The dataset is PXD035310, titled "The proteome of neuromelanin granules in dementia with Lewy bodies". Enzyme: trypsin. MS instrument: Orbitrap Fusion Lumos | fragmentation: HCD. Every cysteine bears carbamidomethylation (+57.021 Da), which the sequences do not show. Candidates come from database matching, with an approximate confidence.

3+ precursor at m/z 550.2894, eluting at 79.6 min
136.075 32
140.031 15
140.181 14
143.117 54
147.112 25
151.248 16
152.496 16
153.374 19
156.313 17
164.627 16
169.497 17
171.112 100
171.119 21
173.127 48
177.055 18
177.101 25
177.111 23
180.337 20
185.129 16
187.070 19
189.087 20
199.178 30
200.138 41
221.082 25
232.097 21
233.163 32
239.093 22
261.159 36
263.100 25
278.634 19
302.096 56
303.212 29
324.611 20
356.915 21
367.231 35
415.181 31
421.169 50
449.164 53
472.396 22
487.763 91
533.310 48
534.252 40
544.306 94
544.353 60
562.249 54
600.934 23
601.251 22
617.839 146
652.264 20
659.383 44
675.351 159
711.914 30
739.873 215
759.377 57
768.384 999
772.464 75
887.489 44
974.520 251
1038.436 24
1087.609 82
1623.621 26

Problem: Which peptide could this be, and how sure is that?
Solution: IGEDFISDLDQLRK - 0.99

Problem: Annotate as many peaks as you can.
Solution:
- a2, 143.117
- y1, 147.112
- b2, 171.112
- GE internal, 187.070
- y3-NH3^2+, 200.138
- FI-CO internal, 233.163
- FI internal, 261.159
- DF internal, 263.100
- GED internal, 302.096
- y2, 303.212
- b4, 415.181
- GEDF internal, 449.164
- y8^2+, 487.763
- a5, 534.252
- y9^2+, 544.306
- y4, 544.353
- b5, 562.249
- y10^2+, 617.839
- y5, 659.383
- y11^2+, 675.351
- y12^2+, 739.873
- y13-H2O^2+, 759.377
- y13^2+, 768.384
- y6, 772.464
- y7, 887.489
- y8, 974.520
- y9, 1087.609

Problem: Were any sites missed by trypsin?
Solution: Cleavage was missed after R13, for a total of 1.

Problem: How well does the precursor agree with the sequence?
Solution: Theory gives m/z 550.2895; the error is then -0.3 ppm.

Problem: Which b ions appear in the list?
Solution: b2, b4 and b5.

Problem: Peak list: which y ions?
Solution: y1, y2, y4, y5, y6, y7, y8, y9, y10, y11, y12 and y13.